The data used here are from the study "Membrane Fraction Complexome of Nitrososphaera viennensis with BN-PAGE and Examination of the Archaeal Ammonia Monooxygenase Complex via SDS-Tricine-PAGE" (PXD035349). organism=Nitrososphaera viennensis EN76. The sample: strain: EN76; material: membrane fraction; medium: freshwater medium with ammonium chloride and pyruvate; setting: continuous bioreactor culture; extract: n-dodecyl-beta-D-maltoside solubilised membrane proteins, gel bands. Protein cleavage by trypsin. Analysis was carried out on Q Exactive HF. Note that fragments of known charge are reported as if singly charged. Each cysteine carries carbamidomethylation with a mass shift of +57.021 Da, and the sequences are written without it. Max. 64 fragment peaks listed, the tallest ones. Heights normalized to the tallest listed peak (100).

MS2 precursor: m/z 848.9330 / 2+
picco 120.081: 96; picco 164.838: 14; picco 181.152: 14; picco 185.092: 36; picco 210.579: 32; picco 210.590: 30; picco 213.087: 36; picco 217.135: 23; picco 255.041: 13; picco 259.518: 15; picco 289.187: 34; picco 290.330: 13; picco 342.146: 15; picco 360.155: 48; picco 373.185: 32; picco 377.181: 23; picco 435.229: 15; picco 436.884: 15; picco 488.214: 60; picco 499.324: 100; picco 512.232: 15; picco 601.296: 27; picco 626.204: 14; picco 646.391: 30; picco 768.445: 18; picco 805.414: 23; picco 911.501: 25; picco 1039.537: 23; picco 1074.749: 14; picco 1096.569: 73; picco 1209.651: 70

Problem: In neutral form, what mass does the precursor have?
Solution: 1695.851 Da; that is (m/z − 1.00728) times 2.

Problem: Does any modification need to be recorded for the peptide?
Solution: Modifications to report: none.

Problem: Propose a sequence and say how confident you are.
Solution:
* DPFQLGETYFPIAAK (prob. 99%)

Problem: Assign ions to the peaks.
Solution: y(3) at 289.187; y(5) at 499.324; y(6) at 646.391; y(9) at 1039.537; y(10) at 1096.569; y(11) at 1209.651; b(2) at 213.087; b(3) at 360.155; b(4) at 488.214; b(5) at 601.296; b(3)-18 at 342.146; a(2) at 185.092; internal PFQ at 373.185; Imm-F at 120.081

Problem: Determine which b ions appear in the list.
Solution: b2, b3, b4 and b5.

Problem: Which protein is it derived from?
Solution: Heme-copper oxidase subunit I (coxA1, A0A060HUC8), residues 479 to 493.